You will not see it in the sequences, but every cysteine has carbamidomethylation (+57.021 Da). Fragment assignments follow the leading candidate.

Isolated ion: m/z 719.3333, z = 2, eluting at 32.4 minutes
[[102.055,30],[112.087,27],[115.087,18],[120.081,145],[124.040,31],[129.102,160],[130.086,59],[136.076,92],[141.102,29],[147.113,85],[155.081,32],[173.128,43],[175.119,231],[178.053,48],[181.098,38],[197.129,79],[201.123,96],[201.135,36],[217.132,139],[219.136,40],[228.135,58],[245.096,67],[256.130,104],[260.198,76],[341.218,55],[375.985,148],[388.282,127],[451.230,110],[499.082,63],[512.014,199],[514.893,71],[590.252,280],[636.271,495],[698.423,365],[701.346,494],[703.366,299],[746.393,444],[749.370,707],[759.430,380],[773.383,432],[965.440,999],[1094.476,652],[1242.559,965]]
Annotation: 175.119 is y1 +R, 636.271 is y5, 749.370 is y6 +L, 965.440 is y8 +TD, 1094.476 is y9 +E, 197.129 is b2 +VP, 590.252 is PFETD internal, 102.055 is immonium E, 112.087 is immonium R-NH3, 120.081 is immonium F
Candidates:
  VPFETDLAETCR [0.90]
Monoisotopic mass: 1436.6606 Da
Mass error: -5.9 ppm
Explained intensity: 40%
Bonds covered: 6 of 11
From protein: NADP-dependent oxidoreductase domain-containing protein (CHLRE_10g461900v5, A0A2K3DBZ5)
Position in protein: 259-270
Protein's organism: Chlamydomonas reinhardtii
Measured neutral mass: 1436.652 Da
Order not fixed by the main ion series: V1-P2, T5-D6, A8-C11

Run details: The sample under study is from Chlamydomonas reinhardtii. Sample details: material: cells, membrane-enriched pellet; treatment: UV-B; time: 16 h; medium: High Salt Medium. Protein cleavage by trypsin. Source instrument: Q Exactive HF.